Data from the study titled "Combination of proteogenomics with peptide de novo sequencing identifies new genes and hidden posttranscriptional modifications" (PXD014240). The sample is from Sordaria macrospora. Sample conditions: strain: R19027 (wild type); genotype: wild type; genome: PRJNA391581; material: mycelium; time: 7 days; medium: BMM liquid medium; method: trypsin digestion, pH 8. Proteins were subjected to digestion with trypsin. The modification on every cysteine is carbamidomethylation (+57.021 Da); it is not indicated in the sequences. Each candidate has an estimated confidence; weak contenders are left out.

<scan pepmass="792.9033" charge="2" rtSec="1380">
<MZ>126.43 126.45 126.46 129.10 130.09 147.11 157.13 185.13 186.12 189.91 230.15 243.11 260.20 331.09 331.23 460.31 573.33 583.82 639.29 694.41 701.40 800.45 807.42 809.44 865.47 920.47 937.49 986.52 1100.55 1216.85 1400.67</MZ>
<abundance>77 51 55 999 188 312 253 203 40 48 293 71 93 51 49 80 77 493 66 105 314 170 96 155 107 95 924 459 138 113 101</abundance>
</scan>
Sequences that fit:
* ALGDQNGEVQNQAIK	0.99
Modified residues: none
Elemental formula: C65H109N21O25
Precursor mass error: +1.1 ppm
Bonds covered: 9 of 14
Protein: TATA-binding protein interacting (TIP20) domain-containing protein (SMACR_07972, A0A8S8ZMD9)
Residues: 65-79
Taxon: Sordaria macrospora
Neutral mass: 1583.792 Da
Order taken from the database: A1-L2, G3-Q5, G7-E8, N11-Q12
Peak assignments:
y1-H2O 129.10
y1-NH3 130.09
y1 147.11
a2 157.13
b2 185.13
y2 260.20
y3 331.23
y5 573.33
y6 701.40
y7 800.45
y9 986.52
y10 1100.55
y13 1400.67